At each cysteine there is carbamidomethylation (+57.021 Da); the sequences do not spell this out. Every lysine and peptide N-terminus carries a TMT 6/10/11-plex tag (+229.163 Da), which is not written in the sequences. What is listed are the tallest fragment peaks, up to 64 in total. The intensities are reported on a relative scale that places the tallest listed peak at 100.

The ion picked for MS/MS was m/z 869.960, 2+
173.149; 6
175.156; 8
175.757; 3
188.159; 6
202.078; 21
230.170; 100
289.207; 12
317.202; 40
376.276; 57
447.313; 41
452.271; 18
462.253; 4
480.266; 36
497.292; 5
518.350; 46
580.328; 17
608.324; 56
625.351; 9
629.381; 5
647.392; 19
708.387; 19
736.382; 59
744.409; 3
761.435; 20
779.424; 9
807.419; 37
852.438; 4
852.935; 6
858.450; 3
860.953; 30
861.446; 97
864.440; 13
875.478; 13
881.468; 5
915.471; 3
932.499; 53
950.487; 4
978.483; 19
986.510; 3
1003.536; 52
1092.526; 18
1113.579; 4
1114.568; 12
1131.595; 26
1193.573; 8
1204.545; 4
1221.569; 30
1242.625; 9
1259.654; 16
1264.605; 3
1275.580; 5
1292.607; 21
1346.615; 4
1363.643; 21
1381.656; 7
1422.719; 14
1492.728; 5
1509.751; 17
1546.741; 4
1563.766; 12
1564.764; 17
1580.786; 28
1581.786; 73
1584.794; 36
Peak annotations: 230.170 tag ion; 861.446 p-NH3^2+; 736.382 b4; 376.276 y1; 608.324 b3; 932.499 y7; 1003.536 y8; 518.350 y3; 447.313 y2; 317.202 b1; 807.419 b5; 480.266 b2; 1221.569 b9; 860.953 p-H2O^2+; 1131.595 y9; 1292.607 b10; 1363.643 b11; 761.435 y5; 647.392 y4; 708.387 a4; 978.483 b7; 452.271 a2; 1092.526 b8; 580.328 a3; 1259.654 y10; 1422.719 y11; 875.478 y6; 864.440 b6; 1114.568 y9-NH3; 289.207 a1; 1242.625 y10-NH3; 779.424 a5; 1193.573 a9; 629.381 y4-H2O; 1275.580 b10-NH3; 1346.615 b11-NH3; 950.487 a7; 1113.579 y9-H2O; 1204.545 b9-NH3; 462.253 b2-H2O; 986.510 y8-NH3; 1264.605 a10; 744.409 y5-NH3; 858.450 y6-NH3; 915.471 y7-NH3
Proposed peptide: SYQQAGNNEAAK
Assignment confidence: high
Modifications: only the fixed ones
Chemical formula: C68[13C]8H121N19[15N]2O25
Theoretical neutral mass: 1737.9052 Da
Matched intensity: 80%
Backbone bonds with an ion: 11 of 11
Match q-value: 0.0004
Observed mass: 1737.905 Da
Order not shown by the fragments: none

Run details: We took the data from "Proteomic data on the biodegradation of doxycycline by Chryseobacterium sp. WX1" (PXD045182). Organism(s): Chryseobacterium sp. P567. The sample: strain: WX1; material: cells; time: 24 h; medium: doxycycline degradation medium. Digestion was done with trypsin. Measured on Orbitrap Exploris 480 (HCD).